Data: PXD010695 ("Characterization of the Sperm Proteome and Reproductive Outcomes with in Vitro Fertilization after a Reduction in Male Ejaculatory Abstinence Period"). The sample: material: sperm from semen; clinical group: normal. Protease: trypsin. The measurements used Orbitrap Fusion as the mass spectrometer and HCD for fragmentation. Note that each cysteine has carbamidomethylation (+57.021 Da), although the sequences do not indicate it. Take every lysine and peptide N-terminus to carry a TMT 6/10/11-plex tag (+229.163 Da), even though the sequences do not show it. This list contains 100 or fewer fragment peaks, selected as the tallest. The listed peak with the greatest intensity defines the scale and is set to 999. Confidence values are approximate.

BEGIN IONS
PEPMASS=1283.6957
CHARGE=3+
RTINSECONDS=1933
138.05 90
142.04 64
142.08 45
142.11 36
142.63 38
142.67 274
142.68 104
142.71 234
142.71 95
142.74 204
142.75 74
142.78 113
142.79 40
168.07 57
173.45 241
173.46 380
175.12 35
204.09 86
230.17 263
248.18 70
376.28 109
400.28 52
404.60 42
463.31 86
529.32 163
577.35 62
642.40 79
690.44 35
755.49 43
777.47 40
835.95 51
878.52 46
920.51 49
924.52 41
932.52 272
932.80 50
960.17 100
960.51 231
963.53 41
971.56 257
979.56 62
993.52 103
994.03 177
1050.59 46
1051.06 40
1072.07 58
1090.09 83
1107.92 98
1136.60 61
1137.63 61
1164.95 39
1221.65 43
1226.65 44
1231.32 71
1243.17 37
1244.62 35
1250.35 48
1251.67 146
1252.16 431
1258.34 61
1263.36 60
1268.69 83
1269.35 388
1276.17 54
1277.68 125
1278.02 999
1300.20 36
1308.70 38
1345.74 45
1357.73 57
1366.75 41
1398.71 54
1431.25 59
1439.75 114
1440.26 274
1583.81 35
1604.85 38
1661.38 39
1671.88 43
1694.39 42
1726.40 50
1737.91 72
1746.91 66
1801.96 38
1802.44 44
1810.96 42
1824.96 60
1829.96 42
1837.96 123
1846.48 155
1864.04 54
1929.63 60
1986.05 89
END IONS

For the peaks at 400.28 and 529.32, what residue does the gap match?
It works out to 129.04, which fits glutamate (E) (residue mass 129.04).

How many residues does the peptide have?
Number of residues: 31.

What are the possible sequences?
GIEILTDMSRPVELSDRETLLNSATTSLNSK
Confidence: firm

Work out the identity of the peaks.
m/z 1278.02: p-NH3(3+)
m/z 1440.26: y24(2+)+i
m/z 932.52: y15(2+)
m/z 230.17: tag ion
m/z 971.56: b7
m/z 994.03: b16(2+)+i
m/z 529.32: b3
m/z 1251.67: y10
m/z 1277.68: p-H2O(3+)
m/z 1439.75: y24(2+)
m/z 376.28: y1
m/z 993.52: b16(2+)
m/z 1986.05: b16
m/z 463.31: y2
m/z 1090.09: y18(2+)
m/z 642.40: b4
m/z 979.56: y7
m/z 577.35: y3
m/z 1137.63: y9
m/z 1431.25: y24-NH3(2+)
m/z 1864.04: y15
m/z 400.28: b2
m/z 835.95: b13(2+)
m/z 878.52: y6
m/z 1050.59: y8
m/z 1345.74: b10
m/z 755.49: b5
m/z 777.47: y5
m/z 1243.17: b20(2+)
m/z 690.44: y4